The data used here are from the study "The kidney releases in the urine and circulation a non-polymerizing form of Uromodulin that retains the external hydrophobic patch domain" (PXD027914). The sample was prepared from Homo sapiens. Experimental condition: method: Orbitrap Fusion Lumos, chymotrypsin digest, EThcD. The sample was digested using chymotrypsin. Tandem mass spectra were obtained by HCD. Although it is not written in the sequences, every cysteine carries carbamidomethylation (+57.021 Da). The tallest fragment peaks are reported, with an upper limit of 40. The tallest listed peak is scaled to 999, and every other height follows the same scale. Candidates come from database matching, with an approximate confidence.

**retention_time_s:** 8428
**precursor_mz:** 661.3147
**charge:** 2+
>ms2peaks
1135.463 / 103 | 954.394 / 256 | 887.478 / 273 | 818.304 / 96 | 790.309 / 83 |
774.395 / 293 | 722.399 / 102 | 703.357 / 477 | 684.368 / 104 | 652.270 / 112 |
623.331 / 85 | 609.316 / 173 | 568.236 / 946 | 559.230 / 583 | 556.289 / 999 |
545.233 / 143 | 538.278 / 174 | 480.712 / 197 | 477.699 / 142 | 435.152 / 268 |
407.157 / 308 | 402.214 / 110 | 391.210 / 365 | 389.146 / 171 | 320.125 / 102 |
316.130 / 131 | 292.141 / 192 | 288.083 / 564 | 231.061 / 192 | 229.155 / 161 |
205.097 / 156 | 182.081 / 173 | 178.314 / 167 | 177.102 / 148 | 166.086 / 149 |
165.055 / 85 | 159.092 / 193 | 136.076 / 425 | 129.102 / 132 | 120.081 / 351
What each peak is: y1 = 166.086 | y3 = 402.214 | y5 = 556.289 | y6 = 703.357 | y7 = 774.395 | y8 = 887.478 | b2 = 231.061 | b3 = 288.083 | b4 = 435.152 | a4 = 407.157 | internal PGH = 292.141 | internal DGF = 320.125 | internal PGHV = 391.210 | immonium F = 120.081
Leading candidate: DDGFLAFPGHVF
How sure: 99%
Lower-ranked matches: none
Mods: none; Theoretical neutral mass: 1320.6139 Da; Precursor mass error: +0.7 ppm; Explained intensity: 47%; Protein match: Basement membrane-specific heparan sulfate proteoglycan core protein (HSPG2, P98160); Protein positions: 4208-4219; Organism: Homo sapiens; Measured neutral mass: 1320.615 Da; Cleavage: one end was not made by the enzyme; Order not shown by the fragments: P8-G9, H10-V11